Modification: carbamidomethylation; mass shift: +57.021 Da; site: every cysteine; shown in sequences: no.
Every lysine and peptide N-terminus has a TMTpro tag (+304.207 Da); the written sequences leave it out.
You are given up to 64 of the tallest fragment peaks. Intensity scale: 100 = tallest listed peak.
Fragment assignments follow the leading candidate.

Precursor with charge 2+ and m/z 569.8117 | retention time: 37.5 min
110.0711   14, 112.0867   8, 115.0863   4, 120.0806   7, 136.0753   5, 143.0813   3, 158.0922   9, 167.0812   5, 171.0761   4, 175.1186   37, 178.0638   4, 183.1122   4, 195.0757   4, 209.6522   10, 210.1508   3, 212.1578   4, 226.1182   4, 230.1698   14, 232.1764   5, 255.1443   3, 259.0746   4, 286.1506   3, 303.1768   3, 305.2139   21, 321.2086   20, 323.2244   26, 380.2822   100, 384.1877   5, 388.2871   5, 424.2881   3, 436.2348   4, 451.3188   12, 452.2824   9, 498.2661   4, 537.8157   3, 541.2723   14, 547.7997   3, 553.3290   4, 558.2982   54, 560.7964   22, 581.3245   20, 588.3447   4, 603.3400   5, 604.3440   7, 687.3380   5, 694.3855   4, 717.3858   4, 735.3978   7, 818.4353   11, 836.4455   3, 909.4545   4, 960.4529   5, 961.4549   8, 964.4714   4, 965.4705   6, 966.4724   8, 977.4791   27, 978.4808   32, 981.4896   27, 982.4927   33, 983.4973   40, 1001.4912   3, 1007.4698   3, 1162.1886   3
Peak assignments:
y1 +R 175.1186
y2 +Q 303.1768
y5 +PGT 558.2982
y6 +E 687.3380
b1 +F 452.2824
b2 +E 581.3245
b4 +PG 735.3978
b5 +T 836.4455
y1-NH3 158.0922
y2-NH3 286.1506
y5-NH3 541.2723
b4-H2O 717.3858
b5-H2O 818.4353
a1 424.2881
a2 553.3290
int(PGTQ) 384.1877
immonium R-NH3 112.0867
immonium F 120.0806
whole tag 305.2139
Peptide call: FEPGTQR (probable)
PTMs: only the fixed ones; Chemical formula: C44[13C]7H80N12[15N]2O15; Monoisotopic mass: 1137.6103 Da; Matched intensity: 31%; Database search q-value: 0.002; Observed mass: 1137.609 Da

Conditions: Material from Homo sapiens was analysed. Cleavage enzyme: trypsin. Spectra from Orbitrap Exploris 480, fragmentation method HCD.